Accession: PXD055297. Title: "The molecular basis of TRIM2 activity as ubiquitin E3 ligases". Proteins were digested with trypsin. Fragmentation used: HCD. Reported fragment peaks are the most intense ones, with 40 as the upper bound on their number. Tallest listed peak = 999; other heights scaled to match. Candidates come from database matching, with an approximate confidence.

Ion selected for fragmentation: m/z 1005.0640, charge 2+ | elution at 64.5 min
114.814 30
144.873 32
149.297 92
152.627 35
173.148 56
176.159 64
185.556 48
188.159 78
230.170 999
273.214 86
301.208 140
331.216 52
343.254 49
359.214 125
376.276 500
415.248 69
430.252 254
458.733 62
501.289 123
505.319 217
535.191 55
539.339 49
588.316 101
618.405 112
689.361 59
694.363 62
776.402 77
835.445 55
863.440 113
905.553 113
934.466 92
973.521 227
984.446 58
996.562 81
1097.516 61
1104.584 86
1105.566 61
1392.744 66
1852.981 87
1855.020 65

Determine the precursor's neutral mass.
It is 2008.113 Da, since (m/z − 1.00728) × 2 gives that value.

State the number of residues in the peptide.
The peptide is 16 residues long.

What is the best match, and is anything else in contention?
1. [TMT6plex]-AEASTSSAAVSSLIEK[TMT6plex] (prob. 99%)

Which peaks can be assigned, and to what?
mz,ion
230.170,intact tag
273.214,a1
301.208,b1
376.276,y1
430.252,b2
501.289,b3
505.319,y2
588.316,b4
618.405,y3
689.361,b5
776.402,b6
863.440,b7
905.553,y6
934.466,b8
996.562,p-NH3^2
1104.584,b10

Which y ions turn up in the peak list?
y1, y2, y3 and y6.

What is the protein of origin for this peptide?
FYVE, RhoGEF and PH domain-containing protein 1 (Fgd1, P52734, Mus musculus), residues 202 to 217.

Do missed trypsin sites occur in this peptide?
No, none.